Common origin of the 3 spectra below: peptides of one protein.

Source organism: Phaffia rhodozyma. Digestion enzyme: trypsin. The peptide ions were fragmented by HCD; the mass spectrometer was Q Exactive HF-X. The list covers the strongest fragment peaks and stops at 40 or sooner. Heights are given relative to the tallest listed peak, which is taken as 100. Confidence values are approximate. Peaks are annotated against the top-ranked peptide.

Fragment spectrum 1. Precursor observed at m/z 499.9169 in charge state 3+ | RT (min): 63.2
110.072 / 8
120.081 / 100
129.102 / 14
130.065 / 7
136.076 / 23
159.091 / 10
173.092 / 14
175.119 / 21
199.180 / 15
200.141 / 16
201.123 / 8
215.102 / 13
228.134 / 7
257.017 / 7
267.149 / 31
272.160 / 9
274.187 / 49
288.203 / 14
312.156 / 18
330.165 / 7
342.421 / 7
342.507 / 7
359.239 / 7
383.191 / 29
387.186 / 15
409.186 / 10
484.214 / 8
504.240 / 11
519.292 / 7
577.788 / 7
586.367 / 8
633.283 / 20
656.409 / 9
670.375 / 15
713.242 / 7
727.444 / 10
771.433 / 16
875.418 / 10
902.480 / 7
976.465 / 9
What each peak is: 120.081 = imm(F); 274.187 = y2; 267.149 = a2; 175.119 = y1; 633.283 = y5; 200.141 = internal NL-CO; 215.102 = internal DV; 504.240 = y4; 875.418 = y6; 409.186 = b3; 976.465 = y7; 228.134 = internal NL
Assignment: FFNLTK(+114.04)EDDVR (confidence 0.99)
Likely also present: SALASPLAIR, 2+, precursor 499.80. Ions: 272.160 = b3; 288.203 = y2; 359.239 = y3; 656.409 = y6; 727.444 = y7

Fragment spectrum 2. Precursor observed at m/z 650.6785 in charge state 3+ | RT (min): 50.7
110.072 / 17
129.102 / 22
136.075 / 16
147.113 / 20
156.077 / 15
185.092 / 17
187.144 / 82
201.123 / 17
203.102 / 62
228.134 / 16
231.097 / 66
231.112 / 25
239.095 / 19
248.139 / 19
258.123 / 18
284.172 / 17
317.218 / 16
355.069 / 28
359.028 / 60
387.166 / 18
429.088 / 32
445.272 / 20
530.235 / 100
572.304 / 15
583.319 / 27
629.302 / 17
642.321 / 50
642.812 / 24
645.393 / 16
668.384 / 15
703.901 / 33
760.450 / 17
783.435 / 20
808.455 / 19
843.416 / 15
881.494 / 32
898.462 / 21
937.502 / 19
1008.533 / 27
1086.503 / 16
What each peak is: 231.097 = b2; 203.102 = a2; 1008.533 = y9; 129.102 = y1-H2O; 147.113 = y1; 808.455 = y7; 937.502 = y8; 201.123 = y2-NH3; 136.075 = imm(Y); 317.218 = y3; 645.393 = y6; 843.416 = b7
Assignment: TEVQKEQVAEYNTIVAK (confidence 0.99)

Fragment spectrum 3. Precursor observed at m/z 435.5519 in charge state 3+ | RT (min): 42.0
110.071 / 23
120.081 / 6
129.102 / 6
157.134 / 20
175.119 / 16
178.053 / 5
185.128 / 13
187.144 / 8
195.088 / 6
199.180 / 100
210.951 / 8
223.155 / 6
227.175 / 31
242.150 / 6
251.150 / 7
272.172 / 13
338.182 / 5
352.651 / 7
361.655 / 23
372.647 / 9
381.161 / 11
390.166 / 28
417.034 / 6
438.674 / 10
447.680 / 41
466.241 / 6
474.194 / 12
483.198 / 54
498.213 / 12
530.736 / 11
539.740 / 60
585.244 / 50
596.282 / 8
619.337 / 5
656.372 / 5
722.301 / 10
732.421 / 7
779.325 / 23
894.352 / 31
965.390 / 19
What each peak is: 199.180 = a2; 539.740 = y9++; 483.198 = y8++; 585.244 = y4; 447.680 = y7++; 227.175 = b2; 894.352 = y7; 390.166 = y6++; 779.325 = y6; 361.655 = y5++; 110.071 = imm(H); 157.134 = internal LA-CO; 965.390 = y8; 175.119 = y1; 185.128 = internal LA; 498.213 = y3; 474.194 = y8-H2O++; 381.161 = y6-H2O++; 530.736 = y9-H2O++; 438.674 = y7-H2O++; 722.301 = y5; 596.282 = y10++; 352.651 = y5-H2O++; 195.088 = internal GH; 338.182 = y2
Assignment: LLLADGHSC(+57.02)YR (confidence 0.99)

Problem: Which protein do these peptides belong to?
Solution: 40S ribosomal protein S6 (A0A0F7SYU1).

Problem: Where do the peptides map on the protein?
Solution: LLLADGHSCYR (75-85), FFNLTKEDDVR (144-154), TEVQKEQVAEYNTIVAK (201-217).

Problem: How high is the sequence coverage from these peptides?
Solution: 39 of 243 residues; coverage 16%.